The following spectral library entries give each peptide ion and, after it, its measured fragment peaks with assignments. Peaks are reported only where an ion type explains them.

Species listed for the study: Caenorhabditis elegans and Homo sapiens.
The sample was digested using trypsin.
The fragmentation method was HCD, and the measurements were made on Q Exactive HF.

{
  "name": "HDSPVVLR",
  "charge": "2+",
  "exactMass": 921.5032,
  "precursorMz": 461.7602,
  "mz_values": [70.066, 72.081, 86.097, 88.040, 110.072, 158.093, 175.119, 197.129, 253.094, 340.125, 583.390, 670.428, 785.452],
  "intensity_values": [14, 36, 55, 9, 100, 8, 38, 5, 32, 6, 11, 26, 22],
  "ann": ["P immonium", "V immonium", "L/I immonium", "D immonium", "H immonium", "y1-NH3", "y1", "int(PV)", "b2", "b3", "y5", "y6", "y7"]
}
Est. probability: 0.98

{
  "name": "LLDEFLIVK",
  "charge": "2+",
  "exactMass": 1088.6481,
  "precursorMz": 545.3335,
  "mz_values": [84.081, 86.097, 120.081, 129.103, 130.086, 147.113, 199.181, 201.124, 227.175, 228.172, 229.119, 245.077, 246.181, 261.159, 277.119, 342.201, 358.163, 359.265, 372.192, 374.134, 374.243, 390.203, 392.145, 472.350, 505.230, 590.320, 600.304, 618.315, 619.415, 748.458, 863.489, 976.570],
  "intensity_values": [2, 100, 4, 4, 3, 10, 61, 2, 12, 2, 3, 13, 11, 5, 3, 3, 3, 9, 2, 1, 3, 4, 35, 4, 27, 3, 1, 9, 4, 3, 17, 5],
  "ann": ["K-NH3 immonium", "L/I immonium", "F immonium", "y1-H2O", "y1-NH3", "y1", "a2", "int(LD-CO)", "b2", "y2-H2O", "int(LD)", "int(DE)", "y2", "int(FL)", "int(EF)", "b3", "int(LDE)", "y3", "int(EFL-H2O)", "int(DEF-H2O)", "int(FLI)", "int(EFL)", "int(DEF)", "y4", "int(LDEF)", "a5", "b5-H2O", "b5", "y5", "y6", "y7", "y8"]
}
Est. probability: 0.99